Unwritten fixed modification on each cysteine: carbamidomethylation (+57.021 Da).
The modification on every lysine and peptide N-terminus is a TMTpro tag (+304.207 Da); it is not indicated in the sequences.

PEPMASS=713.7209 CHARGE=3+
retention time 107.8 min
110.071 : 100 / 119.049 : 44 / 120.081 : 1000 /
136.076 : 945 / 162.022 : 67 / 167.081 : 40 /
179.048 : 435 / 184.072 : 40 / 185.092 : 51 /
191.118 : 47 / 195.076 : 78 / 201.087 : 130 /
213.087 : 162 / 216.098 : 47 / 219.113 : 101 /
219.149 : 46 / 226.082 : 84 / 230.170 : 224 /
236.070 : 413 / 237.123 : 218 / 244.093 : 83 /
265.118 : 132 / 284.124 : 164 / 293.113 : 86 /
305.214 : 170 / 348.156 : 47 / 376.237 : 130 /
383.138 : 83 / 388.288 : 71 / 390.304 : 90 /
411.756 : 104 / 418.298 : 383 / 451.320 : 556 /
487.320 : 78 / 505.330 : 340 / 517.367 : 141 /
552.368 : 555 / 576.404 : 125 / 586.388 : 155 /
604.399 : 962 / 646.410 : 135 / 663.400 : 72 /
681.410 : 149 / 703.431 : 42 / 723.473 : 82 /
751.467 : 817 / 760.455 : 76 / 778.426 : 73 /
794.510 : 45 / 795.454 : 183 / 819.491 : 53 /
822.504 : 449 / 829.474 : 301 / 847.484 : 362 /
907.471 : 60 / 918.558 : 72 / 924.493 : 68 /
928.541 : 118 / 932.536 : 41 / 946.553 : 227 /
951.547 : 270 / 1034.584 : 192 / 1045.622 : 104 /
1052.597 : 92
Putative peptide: LSVFAETYENETK
Probability correct: 99%
Could also be: n/a
Chemical formula: C84[13C]14H153N17[15N]4O31
Calculated mass: 2138.1392 Da
Precursor error: +0.8 ppm
Share of listed intensity explained: 69%
Backbone bonds with an ion: 12 of 12
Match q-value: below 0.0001
Species: Homo sapiens
Observed mass: 2138.141 Da
Order taken from the database: none
Explained peaks:
* 120.081 = imm F
* 136.076 = imm Y
* 191.118 = internal FA-CO
* 201.087 = internal AE
* 216.098 = internal EN-CO
* 219.113 = internal FA
* 226.082 = internal EN-H2O
* 237.123 = internal TY-CO
* 244.093 = internal EN
* 265.118 = internal TY
* 293.113 = internal YE
* 305.214 = intact tag
* 348.156 = internal FAE
* 390.304 = a1
* 418.298 = b1
* 451.320 = y1
* 487.320 = b2-H2O
* 505.330 = b2
* 552.368 = y2
* 576.404 = a3
* 586.388 = b3-H2O
* 604.399 = b3
* 663.400 = y3-H2O
* 681.410 = y3
* 723.473 = a4
* 751.467 = b4
* 778.426 = y4-NH3
* 794.510 = a5
* 795.454 = y4
* 822.504 = b5
* 907.471 = y5-NH3
* 924.493 = y5
* 951.547 = b6
* 1034.584 = b7-H2O
* 1052.597 = b7

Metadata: The sample material stems from Homo sapiens. Protease used: trypsin. MS/MS on Orbitrap Exploris 480, fragmentation by HCD.